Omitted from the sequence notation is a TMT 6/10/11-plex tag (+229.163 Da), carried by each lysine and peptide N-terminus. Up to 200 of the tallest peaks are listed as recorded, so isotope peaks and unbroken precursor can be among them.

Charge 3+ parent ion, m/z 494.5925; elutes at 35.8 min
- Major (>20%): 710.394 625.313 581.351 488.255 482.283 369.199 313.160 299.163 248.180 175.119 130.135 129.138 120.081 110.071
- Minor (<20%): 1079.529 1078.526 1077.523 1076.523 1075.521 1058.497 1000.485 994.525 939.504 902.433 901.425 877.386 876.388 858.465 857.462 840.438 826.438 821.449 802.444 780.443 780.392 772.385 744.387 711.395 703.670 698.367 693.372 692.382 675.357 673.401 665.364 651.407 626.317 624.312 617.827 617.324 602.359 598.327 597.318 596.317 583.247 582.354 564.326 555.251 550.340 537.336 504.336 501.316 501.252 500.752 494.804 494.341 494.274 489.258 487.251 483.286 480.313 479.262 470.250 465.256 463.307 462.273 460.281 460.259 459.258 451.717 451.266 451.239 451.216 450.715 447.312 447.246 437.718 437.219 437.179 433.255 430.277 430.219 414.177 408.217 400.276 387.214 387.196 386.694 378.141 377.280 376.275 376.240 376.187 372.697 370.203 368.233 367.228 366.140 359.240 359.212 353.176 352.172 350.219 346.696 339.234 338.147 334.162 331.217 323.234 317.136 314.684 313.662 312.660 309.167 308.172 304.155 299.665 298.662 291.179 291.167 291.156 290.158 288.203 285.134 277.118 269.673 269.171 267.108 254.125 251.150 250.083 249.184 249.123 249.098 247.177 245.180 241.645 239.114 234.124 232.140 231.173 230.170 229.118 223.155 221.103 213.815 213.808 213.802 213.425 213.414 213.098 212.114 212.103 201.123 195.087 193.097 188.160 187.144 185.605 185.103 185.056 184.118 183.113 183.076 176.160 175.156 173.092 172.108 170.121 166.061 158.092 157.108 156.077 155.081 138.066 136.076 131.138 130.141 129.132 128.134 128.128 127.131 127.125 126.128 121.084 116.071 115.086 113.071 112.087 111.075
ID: EEHFEVLHGR (0.99)
Modifications: only the fixed ones; Formula: C63[13C]4H101N18[15N]O19; Monoisotopic mass: 1480.7626 Da; Mass error: -4.6 ppm; Intensity explained: 73%; Cleavages seen: 9 of 9; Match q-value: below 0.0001; Protein: Titin (TTN, A0A5F5PKC5); Protein positions: 772-781; Protein's organism: Equus caballus; Residues whose order the peaks leave open: none
Fragment matches:
110.071: H immonium
120.081: F immonium
488.255: b2
625.313: b3
313.160: b3^2
482.283: y4
581.351: y5
710.394: y6
130.135: reporter ion
369.199: y3
129.138: reporter ion
175.119: y1
230.170: tag ion
451.216: b5^2
460.259: a2
597.318: a3
130.141: reporter ion
128.128: reporter ion
359.212: b1
128.134: reporter ion
352.172: y3-NH3
126.128: reporter ion
232.140: y2
857.462: y7
129.132: reporter ion
127.125: reporter ion
131.138: reporter ion
127.131: reporter ion
277.118: FE internal
251.150: LH internal
386.694: b4^2
489.258: b2 isotope
331.217: a1
195.087: HG internal
692.382: y6-H2O
185.103: y3^2
249.123: FE-CO internal
626.317: b3 isotope
451.717: b5^2 isotope
313.662: b3^2 isotope
158.092: y1-NH3
901.425: b5
711.395: y6 isotope
582.354: y5 isotope
267.108: EH internal
249.098: EH-H2O internal
465.256: y4-NH3
858.465: y7 isotope
483.286: y4 isotope
121.084: F immonium isotope
111.075: H immonium isotope
223.155: LH-CO internal
693.372: y6-NH3
112.087: R-NH3 immonium
241.645: y4^2
772.385: b4
500.752: b6^2
350.219: VLH internal
376.187: FEV internal
201.123: EV-CO internal
304.155: b3-H2O^2
231.173: tag ion isotope
229.118: EV internal
387.196: b4^2 isotope
291.179: y5^2
564.326: y5-NH3
370.203: y3 isotope
479.262: EVLH internal
744.387: a4
598.327: a3 isotope
414.177: EHF internal
285.134: HF internal
346.696: y6-H2O^2
185.605: y3^2 isotope
239.114: EH-CO internal
157.108: y1-H2O
353.176: y3-NH3 isotope
902.433: b5 isotope
840.438: y7-NH3
501.252: b6^2 isotope
994.525: y8
308.172: LHG internal
1000.485: b6

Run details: Origin (species): Equus caballus. Recorded for this sample: strain: Warmblood; material: gluteus medius muscle; mixed groups: myofibrillar myopathy and control horses in one TMT10 set; extract: RIPA buffer protein extract, tryptic peptides. enzyme=trypsin. MS/MS acquired on Q Exactive HF.